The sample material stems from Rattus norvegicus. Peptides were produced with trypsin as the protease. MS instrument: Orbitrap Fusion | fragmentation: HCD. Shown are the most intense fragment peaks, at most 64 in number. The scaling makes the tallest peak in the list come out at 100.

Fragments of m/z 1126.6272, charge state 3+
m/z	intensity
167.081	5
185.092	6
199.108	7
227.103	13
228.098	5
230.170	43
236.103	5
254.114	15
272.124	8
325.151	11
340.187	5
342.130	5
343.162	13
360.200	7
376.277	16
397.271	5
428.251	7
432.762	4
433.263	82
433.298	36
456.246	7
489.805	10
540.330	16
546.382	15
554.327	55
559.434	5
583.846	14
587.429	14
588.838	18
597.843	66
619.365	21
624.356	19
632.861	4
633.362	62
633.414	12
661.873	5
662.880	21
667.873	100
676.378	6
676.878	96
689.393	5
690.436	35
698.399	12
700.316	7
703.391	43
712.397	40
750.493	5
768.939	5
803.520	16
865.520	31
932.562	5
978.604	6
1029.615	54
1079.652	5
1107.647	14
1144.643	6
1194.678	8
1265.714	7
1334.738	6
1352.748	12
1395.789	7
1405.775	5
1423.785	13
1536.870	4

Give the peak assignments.
| m/z | ion |
|---|---|
| 376.277 | y1 +K(tmt) |
| 433.298 | y2 +G |
| 546.382 | y3 +L |
| 633.414 | y4 +S |
| 690.436 | y5 +G |
| 803.520 | y6 +L |
| 932.562 | y7 +E |
| 1029.615 | y8 +P |
| 1144.643 | y9 +D |
| 587.429 | b1 +(tmt)-K(tmt) |
| 750.493 | b2 +Y |
| 865.520 | b3 +D |
| 433.263 | b3²⁺ |
| 978.604 | b4 +L |
| 489.805 | b4²⁺ |
| 1107.647 | b5 +E |
| 554.327 | b5²⁺ |
| 1194.678 | b6 +S |
| 597.843 | b6²⁺ |
| 1265.714 | b7 +A |
| 633.362 | b7²⁺ |
| 1352.748 | b8 +S |
| 676.878 | b8²⁺ |
| 1423.785 | b9 +A |
| 712.397 | b9²⁺ |
| 1536.870 | b10 +I |
| 768.939 | b10²⁺ |
| 588.838 | b6-H2O²⁺ |
| 624.356 | b7-H2O²⁺ |
| 1334.738 | b8-H2O |
| 667.873 | b8-H2O²⁺ |
| 1405.775 | b9-H2O |
| 703.391 | b9-H2O²⁺ |
| 559.434 | a1 |
| 1079.652 | a5 |
| 1395.789 | a9 |
| 167.081 | int(PS-H2O) |
| 185.092 | int(PS) |
| 199.108 | int(PE-CO) |
| 227.103 | int(PE) |
| 254.114 | int(PSS-H2O) |
| 272.124 | int(PSS) |
| 340.187 | int(PEL) |
| 342.130 | int(EDP) |
| 343.162 | int(PSSA) |
| 456.246 | int(PSSAL) |
| 230.170 | tag ion |

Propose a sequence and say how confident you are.
(tmt)-K(tmt)YDLESASAILPSSALEDPELGSLGK(tmt) [high]

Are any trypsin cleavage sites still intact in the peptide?
Yes: after K1 (1 in all).

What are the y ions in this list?
y1, y2, y3, y4, y5, y6, y7, y8 and y9.